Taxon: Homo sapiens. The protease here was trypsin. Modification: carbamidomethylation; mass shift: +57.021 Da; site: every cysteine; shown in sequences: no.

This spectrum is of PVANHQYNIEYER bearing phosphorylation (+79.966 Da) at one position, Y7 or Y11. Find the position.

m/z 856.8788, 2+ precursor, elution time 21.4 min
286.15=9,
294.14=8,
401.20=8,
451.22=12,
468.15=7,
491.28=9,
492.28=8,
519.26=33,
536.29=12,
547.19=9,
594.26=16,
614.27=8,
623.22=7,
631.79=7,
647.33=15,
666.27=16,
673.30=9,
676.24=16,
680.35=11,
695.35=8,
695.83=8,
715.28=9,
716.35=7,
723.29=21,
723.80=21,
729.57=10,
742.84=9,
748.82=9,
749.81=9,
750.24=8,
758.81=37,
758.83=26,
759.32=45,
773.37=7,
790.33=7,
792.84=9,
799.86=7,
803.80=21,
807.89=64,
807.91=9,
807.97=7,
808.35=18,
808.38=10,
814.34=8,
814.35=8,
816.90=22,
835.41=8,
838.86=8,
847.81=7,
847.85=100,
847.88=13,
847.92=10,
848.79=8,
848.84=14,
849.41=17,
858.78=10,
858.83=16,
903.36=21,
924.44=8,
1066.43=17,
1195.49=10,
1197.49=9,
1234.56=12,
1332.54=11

Site: Y11. Peptide: PVANHQYNIEY(+79.97)ER. The assignment to Y11 agrees with y3+ at 547.19, y4+ at 676.24 and y6+ at 903.36, while the assignment to Y7 does not.

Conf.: firm, 99%
Interpreted peaks: 286.15 is y2-H2O+; 519.26 is b5+; 547.19 is y3+; 647.33 is b6+; 666.27 is y9++; 676.24 is y4+; 723.29 is y10++; 749.81 is y11-H2O++; 758.81 is y11++; 759.32 is y11++ 13C; 807.89 is precursor-H3PO4++; 808.35 is y12++; 847.88 is precursor-H2O++; 903.36 is y6+; 924.44 is b8+; 1066.43 is y7+